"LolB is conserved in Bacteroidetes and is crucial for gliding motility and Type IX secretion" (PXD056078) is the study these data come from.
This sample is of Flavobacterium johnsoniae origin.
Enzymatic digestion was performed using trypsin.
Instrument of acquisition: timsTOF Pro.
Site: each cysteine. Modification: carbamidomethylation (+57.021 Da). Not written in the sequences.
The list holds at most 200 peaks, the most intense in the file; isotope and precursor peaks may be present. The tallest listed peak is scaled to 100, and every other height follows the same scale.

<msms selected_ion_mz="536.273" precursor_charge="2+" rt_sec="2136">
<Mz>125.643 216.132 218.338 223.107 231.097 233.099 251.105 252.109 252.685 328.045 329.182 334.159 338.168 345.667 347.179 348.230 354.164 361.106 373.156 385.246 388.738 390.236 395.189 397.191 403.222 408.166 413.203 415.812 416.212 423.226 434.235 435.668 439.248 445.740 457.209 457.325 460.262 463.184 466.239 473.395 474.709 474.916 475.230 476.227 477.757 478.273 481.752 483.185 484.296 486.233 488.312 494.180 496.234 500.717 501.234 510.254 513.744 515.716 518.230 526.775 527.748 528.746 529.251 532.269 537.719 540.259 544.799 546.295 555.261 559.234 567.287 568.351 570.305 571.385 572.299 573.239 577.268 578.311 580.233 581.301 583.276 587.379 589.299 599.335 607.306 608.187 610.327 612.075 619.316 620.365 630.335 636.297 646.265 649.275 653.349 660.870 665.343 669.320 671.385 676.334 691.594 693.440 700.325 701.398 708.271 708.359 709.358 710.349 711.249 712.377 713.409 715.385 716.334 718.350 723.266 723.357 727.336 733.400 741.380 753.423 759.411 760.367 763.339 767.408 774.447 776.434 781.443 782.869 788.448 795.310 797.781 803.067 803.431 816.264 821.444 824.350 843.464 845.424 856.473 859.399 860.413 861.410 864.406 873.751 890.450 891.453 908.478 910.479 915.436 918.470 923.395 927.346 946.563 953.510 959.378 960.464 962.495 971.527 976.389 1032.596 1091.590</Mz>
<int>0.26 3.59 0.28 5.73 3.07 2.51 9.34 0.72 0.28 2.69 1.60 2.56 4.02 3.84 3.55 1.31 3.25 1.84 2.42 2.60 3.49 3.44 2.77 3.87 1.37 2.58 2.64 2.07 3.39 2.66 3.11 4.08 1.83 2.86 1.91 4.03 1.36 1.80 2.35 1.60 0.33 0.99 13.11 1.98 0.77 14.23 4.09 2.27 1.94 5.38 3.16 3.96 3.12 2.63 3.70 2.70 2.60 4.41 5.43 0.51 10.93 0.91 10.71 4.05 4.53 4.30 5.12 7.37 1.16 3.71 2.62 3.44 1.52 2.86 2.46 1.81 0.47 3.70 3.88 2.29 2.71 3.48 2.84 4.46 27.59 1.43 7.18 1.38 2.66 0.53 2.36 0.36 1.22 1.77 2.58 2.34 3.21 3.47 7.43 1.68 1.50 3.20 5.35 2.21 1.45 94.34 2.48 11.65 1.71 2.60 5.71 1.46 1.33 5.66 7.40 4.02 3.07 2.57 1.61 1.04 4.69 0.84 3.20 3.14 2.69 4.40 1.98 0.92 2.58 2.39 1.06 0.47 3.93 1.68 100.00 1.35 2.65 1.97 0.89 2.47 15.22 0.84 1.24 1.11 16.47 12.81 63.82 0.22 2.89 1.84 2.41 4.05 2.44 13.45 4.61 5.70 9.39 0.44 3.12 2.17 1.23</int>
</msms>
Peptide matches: {"YSITEMISK": "very high"}
Theoretical neutral mass: 1070.5318 Da
Share of listed intensity explained: 45%
Bonds covered: 5 of 8
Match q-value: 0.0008
Protein: TonB-dependent transporter Oar-like beta-barrel domain-containing protein (Fjoh_3920, A5FCY5)
Taxon: Flavobacterium johnsoniae
Assignments: 478.273 -> y4+, 607.306 -> y5+, 708.359 -> y6+, 821.444 -> y7+, 908.478 -> y8+, 251.105 -> b2+, 216.132 -> y2-H2O+, 460.262 -> y4-H2O+, 589.299 -> y5-H2O+, 803.431 -> y7-H2O+, 890.450 -> y8-H2O+, 445.740 -> y8-H2O++, 223.107 -> a2+, 231.097 -> int. TE, 252.109 -> b2+ M+1, 709.358 -> y6+ M+1, 891.453 -> y8-H2O+ M+1